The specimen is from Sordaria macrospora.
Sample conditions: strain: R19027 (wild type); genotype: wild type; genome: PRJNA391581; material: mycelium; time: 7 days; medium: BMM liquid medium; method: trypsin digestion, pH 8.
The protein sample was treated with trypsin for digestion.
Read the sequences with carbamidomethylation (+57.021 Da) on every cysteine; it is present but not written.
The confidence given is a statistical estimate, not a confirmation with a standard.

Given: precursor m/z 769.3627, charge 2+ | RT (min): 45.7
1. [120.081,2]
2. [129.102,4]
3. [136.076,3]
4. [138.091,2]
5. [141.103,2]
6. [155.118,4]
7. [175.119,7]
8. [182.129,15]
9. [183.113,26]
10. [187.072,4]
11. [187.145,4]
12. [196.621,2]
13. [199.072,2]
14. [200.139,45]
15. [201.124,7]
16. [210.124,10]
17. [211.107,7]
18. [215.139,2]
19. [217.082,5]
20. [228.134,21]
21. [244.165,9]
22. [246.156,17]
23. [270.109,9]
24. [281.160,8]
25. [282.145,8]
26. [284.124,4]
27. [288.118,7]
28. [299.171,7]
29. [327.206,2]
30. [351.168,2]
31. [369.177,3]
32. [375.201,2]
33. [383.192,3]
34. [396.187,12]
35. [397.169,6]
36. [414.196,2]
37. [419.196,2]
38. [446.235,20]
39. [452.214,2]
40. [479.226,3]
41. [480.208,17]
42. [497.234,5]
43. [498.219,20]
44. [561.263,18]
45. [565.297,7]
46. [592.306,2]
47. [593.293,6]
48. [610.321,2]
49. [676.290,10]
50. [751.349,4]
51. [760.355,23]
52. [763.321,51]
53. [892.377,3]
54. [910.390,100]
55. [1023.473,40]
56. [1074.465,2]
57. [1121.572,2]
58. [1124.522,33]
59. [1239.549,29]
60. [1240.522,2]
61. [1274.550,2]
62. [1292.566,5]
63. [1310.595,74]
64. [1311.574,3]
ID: QVADTLFSDDAEAR [secure, 99%]
Molecular formula: C64H100N18O26 | Calculated mass: 1536.7056 Da | Mass error: +3.4 ppm | Intensity explained: 82% | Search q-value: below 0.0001 | Measured neutral mass: 1536.711 Da
Ions assigned: [(175.12, "y1"), (246.16, "y2"), (375.20, "y3"), (446.24, "y4"), (561.26, "y5"), (676.29, "y6"), (763.32, "y7"), (910.39, "y8"), (1023.47, "y9"), (1124.52, "y10"), (1239.55, "y11"), (1310.60, "y12"), (228.13, "b2"), (299.17, "b3"), (414.20, "b4"), (1292.57, "b12"), (892.38, "y8-H2O"), (210.12, "b2-H2O"), (211.11, "b2-NH3"), (281.16, "b3-H2O"), (282.15, "b3-NH3"), (396.19, "b4-H2O"), (397.17, "b4-NH3"), (497.23, "b5-H2O"), (498.22, "b5-NH3"), (610.32, "b6-H2O"), (1074.47, "b10-H2O"), (1274.55, "b12-H2O"), (200.14, "a2"), (760.36, "p-H2O²⁺"), (187.07, "int AD"), (187.15, "int TL-CO"), (199.07, "int DT-H2O"), (215.14, "int TL"), (217.08, "int DT"), (270.11, "int ADT-H2O"), (288.12, "int ADT"), (120.08, "F immonium")]